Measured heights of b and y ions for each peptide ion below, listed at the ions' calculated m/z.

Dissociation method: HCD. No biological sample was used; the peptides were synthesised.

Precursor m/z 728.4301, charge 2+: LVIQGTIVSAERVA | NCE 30
213.160 <779> (b(2)),
326.244 <160> (b(3)),
345.224 <80> (y(3)),
454.302 <60> (b(4)),
474.267 <80> (y(4)),
511.324 <30> (b(5)),
545.304 <120> (y(5)),
565.812 <70> (y(11) 2+),
612.372 <50> (b(6)),
622.354 <70> (y(12) 2+),
632.336 <509> (y(6)),
725.456 <20> (b(7)),
731.405 <609> (y(7)),
844.489 <290> (y(8)),
945.536 <220> (y(9)),
1002.558 <999> (y(10)),
1130.616 <490> (y(11)),
1243.700 <240> (y(12))

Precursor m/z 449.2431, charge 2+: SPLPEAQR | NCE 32
175.119 <40> (y(1)),
185.092 <270> (b(2)),
298.176 <50> (b(3)),
300.659 <170> (y(5) 2+),
374.215 <90> (y(3)),
503.257 <80> (y(4)),
600.310 <999> (y(5)),
713.394 <160> (y(6))

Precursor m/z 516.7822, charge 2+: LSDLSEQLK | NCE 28
147.113 <50> (y(1)),
201.123 <450> (b(2)),
260.197 <40> (y(2)),
316.150 <310> (b(3)),
388.255 <50> (y(3)),
429.234 <40> (b(4)),
460.240 <20> (y(8) 2+),
517.298 <180> (y(4)),
604.330 <579> (y(5)),
717.414 <290> (y(6)),
773.368 <30> (b(7)),
832.441 <999> (y(7)),
919.473 <879> (y(8))

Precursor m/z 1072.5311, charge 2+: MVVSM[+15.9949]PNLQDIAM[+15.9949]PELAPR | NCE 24
175.119 <45> (y(1)),
231.116 <168> (b(2)),
272.172 <460> (y(2)),
330.185 <180> (b(3)),
343.209 <303> (y(3)),
417.217 <90> (b(4)),
456.293 <101> (y(4)),
564.252 <404> (b(5)),
682.388 <999> (y(6)),
775.348 <22> (b(7)),
790.909 <528> (y(14) 2+),
829.424 <213> (y(7)),
864.426 <157> (y(15) 2+),
888.432 <101> (b(8)),
900.461 <314> (y(8)),
907.942 <213> (y(16) 2+),
957.477 <123> (y(17) 2+),
1013.545 <157> (y(9)),
1016.490 <45> (b(9)),
1128.572 <225> (y(10)),
1131.517 <45> (b(10)),
1244.601 <90> (b(11)),
1256.630 <247> (y(11)),
1315.638 <67> (b(12)),
1369.714 <56> (y(12)),
1462.674 <157> (b(13)),
1483.757 <45> (y(13)),
1580.810 <909> (y(14)),
1727.845 <22> (y(15)),
1801.853 <22> (b(16)),
1814.878 <45> (y(16)),
1872.890 <34> (b(17))

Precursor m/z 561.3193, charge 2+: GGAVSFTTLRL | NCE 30
115.050 <10> (b(2)),
132.102 <60> (y(1)),
186.087 <350> (b(3)),
285.156 <110> (b(4)),
288.203 <50> (y(2)),
372.188 <50> (b(5)),
401.287 <40> (y(3)),
495.772 <20> (b(10) 2+),
502.335 <110> (y(4)),
519.256 <20> (b(6)),
603.382 <280> (y(5)),
750.451 <370> (y(6)),
837.483 <999> (y(7)),
936.551 <80> (y(8))

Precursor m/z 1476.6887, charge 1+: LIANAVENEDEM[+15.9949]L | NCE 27
227.175 <40> (b(2)),
279.137 <370> (y(2)),
298.213 <50> (b(3)),
408.180 <200> (y(3)),
412.255 <170> (b(4)),
483.293 <569> (b(5)),
523.207 <200> (y(4)),
582.361 <689> (b(6)),
652.249 <170> (y(5)),
711.404 <480> (b(7)),
766.292 <759> (y(6)),
825.446 <370> (b(8)),
895.335 <999> (y(7)),
954.489 <859> (b(9)),
994.403 <440> (y(8)),
1065.440 <290> (y(9)),
1069.516 <579> (b(10)),
1179.483 <280> (y(10)),
1198.559 <669> (b(11)),
1250.521 <390> (y(11)),
1345.594 <460> (b(12)),
1363.605 <40> (y(12))

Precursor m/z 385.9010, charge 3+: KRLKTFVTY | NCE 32
182.081 <999> (y(1)),
263.695 <10> (b(4) 2+),
283.129 <180> (y(2)),
285.203 <60> (b(2)),
314.219 <40> (b(5) 2+),
387.753 <210> (b(6) 2+),
398.287 <50> (b(3)),
437.287 <170> (b(7) 2+),
487.811 <40> (b(8) 2+),
526.382 <130> (b(4)),
627.430 <130> (b(5)),
774.498 <140> (b(6)),
873.567 <10> (b(7))

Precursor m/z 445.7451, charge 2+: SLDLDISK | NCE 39
147.113 <200> (y(1)),
201.123 <999> (b(2)),
234.145 <829> (y(2)),
316.150 <130> (b(3)),
347.229 <250> (y(3)),
429.234 <70> (b(4)),
462.256 <180> (y(4)),
544.261 <40> (b(5)),
575.340 <120> (y(5)),
690.367 <280> (y(6))

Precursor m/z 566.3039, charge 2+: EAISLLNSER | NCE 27
175.119 <70> (y(1)),
201.087 <709> (b(2)),
304.162 <40> (y(2)),
309.664 <20> (y(5) 2+),
314.171 <170> (b(3)),
366.206 <40> (y(6) 2+),
391.194 <180> (y(3)),
401.203 <130> (b(4)),
409.722 <80> (y(7) 2+),
466.264 <170> (y(8) 2+),
505.237 <679> (y(4)),
514.287 <60> (b(5)),
618.321 <959> (y(5)),
627.371 <10> (b(6)),
731.405 <350> (y(6)),
818.437 <999> (y(7)),
931.521 <190> (y(8)),
1002.558 <10> (y(9))

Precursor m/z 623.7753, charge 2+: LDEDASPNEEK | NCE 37
147.113 <70> (y(1)),
229.118 <509> (b(2)),
276.155 <120> (y(2)),
308.650 <40> (y(5) 2+),
352.167 <20> (y(6) 2+),
358.161 <50> (b(3)),
405.198 <100> (y(3)),
473.188 <30> (b(4)),
519.241 <120> (y(4)),
616.294 <999> (y(5)),
703.326 <370> (y(6)),
774.363 <250> (y(7)),
889.390 <200> (y(8)),
1018.432 <130> (y(9)),
1133.459 <130> (y(10))

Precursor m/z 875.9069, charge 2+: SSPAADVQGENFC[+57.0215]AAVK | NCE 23
147.113 <43> (y(1)),
246.181 <32> (y(2)),
317.218 <43> (y(3)),
343.161 <32> (b(4)),
388.255 <32> (y(4)),
414.198 <64> (b(5)),
529.225 <54> (b(6)),
548.286 <32> (y(5)),
628.294 <140> (b(7)),
704.830 <32> (y(13) 2+),
756.352 <64> (b(8)),
788.875 <999> (y(15) 2+),
809.397 <43> (y(7)),
995.461 <247> (y(9)),
1123.520 <247> (y(10)),
1222.589 <97> (y(11)),
1337.615 <172> (y(12)),
1408.653 <43> (y(13))

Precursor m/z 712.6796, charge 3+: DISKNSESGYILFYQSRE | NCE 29
148.060 <148> (y(1)),
229.118 <86> (b(2)),
304.162 <62> (y(2)),
316.150 <12> (b(3)),
341.661 <62> (y(5) 2+),
391.194 <210> (y(3)),
415.196 <62> (y(6) 2+),
471.738 <62> (y(7) 2+),
519.252 <296> (y(4)),
541.243 <123> (b(10) 2+),
558.288 <25> (b(5)),
597.786 <111> (b(11) 2+),
645.320 <37> (b(6)),
654.328 <49> (b(12) 2+),
682.315 <789> (y(5)),
774.363 <49> (b(7)),
829.384 <999> (y(6)),
861.395 <12> (b(8)),
918.416 <284> (b(9)),
942.468 <604> (y(7)),
954.460 <37> (y(16) 2+),
994.989 <49> (b(17) 2+),
1055.552 <111> (y(8)),
1081.480 <382> (b(10)),
1194.564 <173> (b(11)),
1307.648 <49> (b(12))

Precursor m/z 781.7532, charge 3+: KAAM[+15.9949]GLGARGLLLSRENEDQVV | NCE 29
118.086 <256> (y(1)),
200.139 <232> (b(2)),
217.155 <325> (y(2)),
271.176 <70> (b(3)),
345.213 <46> (y(3)),
418.212 <23> (b(4)),
436.742 <93> (b(9) 2+),
521.795 <46> (b(11) 2+),
578.337 <70> (b(12) 2+),
634.879 <70> (b(13) 2+),
878.471 <232> (y(16) 2+),
935.013 <70> (y(17) 2+),
942.510 <46> (b(18) 2+),
963.524 <442> (y(18) 2+),
1000.023 <651> (b(19) 2+),
1037.042 <186> (y(19) 2+),
1064.052 <999> (b(20) 2+),
1072.560 <534> (y(20) 2+),
1108.079 <558> (y(21) 2+),
1113.587 <232> (b(21) 2+)